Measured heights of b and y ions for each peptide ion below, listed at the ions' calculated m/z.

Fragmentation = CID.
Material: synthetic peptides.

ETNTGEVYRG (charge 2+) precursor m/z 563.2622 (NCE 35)
[996.474, 2] = y9
[895.427, 19] = y8
[894.384, 3] = b8
[781.384, 21] = y7
[731.321, 6] = b7
[680.336, 91] = y6
[632.252, 6] = b6
[623.315, 29] = y5
[525.746, 12] = b9++
[503.210, 3] = b5
[498.741, 9] = y9++
[494.272, 100] = y4
[448.217, 11] = y8++
[446.188, 10] = b4
[395.204, 88] = y3
[345.140, 3] = b3
[232.140, 22] = y2
[231.098, 5] = b2

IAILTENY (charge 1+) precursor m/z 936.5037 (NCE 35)
[823.420, 2] = y7
[755.430, 100] = b7
[752.383, 66] = y6
[641.387, 70] = b6
[639.298, 51] = y5
[526.214, 43] = y4
[512.344, 21] = b5
[425.167, 5] = y3
[411.297, 16] = b4
[298.213, 8] = b3
[296.124, 10] = y2